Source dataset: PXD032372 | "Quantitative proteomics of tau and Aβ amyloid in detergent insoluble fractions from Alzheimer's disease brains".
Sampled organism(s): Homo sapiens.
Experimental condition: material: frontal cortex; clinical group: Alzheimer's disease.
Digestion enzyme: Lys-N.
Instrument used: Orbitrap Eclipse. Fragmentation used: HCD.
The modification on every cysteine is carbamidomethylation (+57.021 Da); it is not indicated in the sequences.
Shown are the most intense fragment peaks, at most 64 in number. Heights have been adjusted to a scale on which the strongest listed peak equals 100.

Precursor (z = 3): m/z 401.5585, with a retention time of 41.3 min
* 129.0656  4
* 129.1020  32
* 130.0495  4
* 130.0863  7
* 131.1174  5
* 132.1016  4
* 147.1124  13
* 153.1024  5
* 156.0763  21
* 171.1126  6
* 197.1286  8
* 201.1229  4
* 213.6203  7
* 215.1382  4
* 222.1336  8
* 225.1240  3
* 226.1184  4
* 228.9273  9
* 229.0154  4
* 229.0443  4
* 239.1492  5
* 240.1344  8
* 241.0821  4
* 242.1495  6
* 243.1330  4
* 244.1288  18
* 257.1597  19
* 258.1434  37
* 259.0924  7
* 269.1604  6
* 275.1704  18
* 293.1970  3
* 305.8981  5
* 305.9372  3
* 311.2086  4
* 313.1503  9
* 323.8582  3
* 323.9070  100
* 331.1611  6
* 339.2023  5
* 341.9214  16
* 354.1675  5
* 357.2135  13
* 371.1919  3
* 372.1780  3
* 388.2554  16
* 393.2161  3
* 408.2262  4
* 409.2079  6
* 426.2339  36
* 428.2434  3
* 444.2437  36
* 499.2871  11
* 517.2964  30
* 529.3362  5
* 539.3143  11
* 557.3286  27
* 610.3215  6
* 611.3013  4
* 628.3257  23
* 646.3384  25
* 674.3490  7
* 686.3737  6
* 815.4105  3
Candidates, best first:
- KDLSLEEIQK 0.99
Monoisotopic mass: 1201.6554 Da; Mass error: -1.5 ppm; Bonds covered: 8 of 9; Order not shown by the fragments: K1-D2
Peak labels:
* 129.0656  4 <n/a>
* 129.1020  32 <y1-H2O>
* 130.0495  4 <n/a>
* 130.0863  7 <y1-NH3>
* 131.1174  5 <n/a>
* 132.1016  4 <n/a>
* 147.1124  13 <y1>
* 153.1024  5 <n/a>
* 156.0763  21 <n/a>
* 171.1126  6 <n/a>
* 197.1286  8 <n/a>
* 201.1229  4 <LS internal>
* 213.6203  7 <b4-H2O²⁺>
* 215.1382  4 <LE-CO internal>
* 222.1336  8 <n/a>
* 225.1240  3 <LE-H2O internal>
* 226.1184  4 <b2-H2O>
* 228.9273  9 <n/a>
* 229.0154  4 <n/a>
* 229.0443  4 <n/a>
* 239.1492  5 <n/a>
* 240.1344  8 <n/a>
* 241.0821  4 <EE-H2O internal>
* 242.1495  6 <IQ internal>
* 243.1330  4 <LE internal>
* 244.1288  18 <b2>
* 257.1597  19 <y2-H2O>
* 258.1434  37 <y2-NH3>
* 259.0924  7 <EE internal>
* 269.1604  6 <n/a>
* 275.1704  18 <y2>
* 293.1970  3 <n/a>
* 305.8981  5 <n/a>
* 305.9372  3 <n/a>
* 311.2086  4 <n/a>
* 313.1503  9 <n/a>
* 323.8582  3 <n/a>
* 323.9070  100 <n/a>
* 331.1611  6 <n/a>
* 339.2023  5 <b3-H2O>
* 341.9214  16 <n/a>
* 354.1675  5 <LEE-H2O internal>
* 357.2135  13 <b3>
* 371.1919  3 <EIQ internal>
* 372.1780  3 <LEE internal>
* 388.2554  16 <y3>
* 393.2161  3 <n/a>
* 408.2262  4 <n/a>
* 409.2079  6 <n/a>
* 426.2339  36 <b4-H2O>
* 428.2434  3 <n/a>
* 444.2437  36 <b4>
* 499.2871  11 <y4-H2O>
* 517.2964  30 <y4>
* 529.3362  5 <a5>
* 539.3143  11 <b5-H2O>
* 557.3286  27 <b5>
* 610.3215  6 <n/a>
* 611.3013  4 <n/a>
* 628.3257  23 <y5-H2O>
* 646.3384  25 <y5>
* 674.3490  7 <n/a>
* 686.3737  6 <b6>
* 815.4105  3 <b7>